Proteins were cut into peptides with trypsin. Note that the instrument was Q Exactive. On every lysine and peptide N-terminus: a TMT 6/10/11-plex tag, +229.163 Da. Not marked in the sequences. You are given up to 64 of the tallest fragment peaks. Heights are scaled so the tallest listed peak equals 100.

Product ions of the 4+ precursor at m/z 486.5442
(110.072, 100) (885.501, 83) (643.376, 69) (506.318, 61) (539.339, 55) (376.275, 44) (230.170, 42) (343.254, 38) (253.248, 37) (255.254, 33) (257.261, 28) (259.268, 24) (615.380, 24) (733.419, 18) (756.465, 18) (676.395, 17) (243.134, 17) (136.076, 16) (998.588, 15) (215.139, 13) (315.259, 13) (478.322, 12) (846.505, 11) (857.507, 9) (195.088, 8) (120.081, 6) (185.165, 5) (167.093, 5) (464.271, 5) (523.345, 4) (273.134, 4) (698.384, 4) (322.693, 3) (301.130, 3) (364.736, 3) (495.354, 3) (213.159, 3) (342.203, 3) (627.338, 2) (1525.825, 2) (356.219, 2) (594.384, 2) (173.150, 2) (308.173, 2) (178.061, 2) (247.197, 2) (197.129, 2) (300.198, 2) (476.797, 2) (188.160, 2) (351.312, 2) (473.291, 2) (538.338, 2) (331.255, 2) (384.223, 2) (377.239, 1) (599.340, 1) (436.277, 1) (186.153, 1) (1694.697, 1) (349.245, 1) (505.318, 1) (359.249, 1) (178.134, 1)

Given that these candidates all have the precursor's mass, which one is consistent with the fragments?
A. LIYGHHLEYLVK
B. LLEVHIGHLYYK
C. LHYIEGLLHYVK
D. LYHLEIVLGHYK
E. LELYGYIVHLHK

D = LYHLEIVLGHYK.

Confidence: 99%
Explained peaks: {"imm. H": 110.072, "imm. Y": 136.076, "int(GH-28)": 167.093, "int(IV-28)": 185.165, "int(GH)": 195.088, "int(IV)": 213.159, "int(LE-28)": 215.139, "whole tag": 230.170, "int(LE)": 243.134, "int(YH-28)": 273.134, "int(YH)": 301.130, "int(LGH)": 308.173, "a1": 315.259, "int(EIV)": 342.203, "b1": 343.254, "int(LEI)": 356.219, "y1-17": 359.249, "y1": 376.275, "y6^2": 473.291, "a2": 478.322, "b2": 506.318, "y2": 539.339, "a3": 615.380, "b3": 643.376, "y3": 676.395, "y4": 733.419, "b4": 756.465, "y5": 846.505, "a5": 857.507, "b5": 885.501, "b6": 998.588}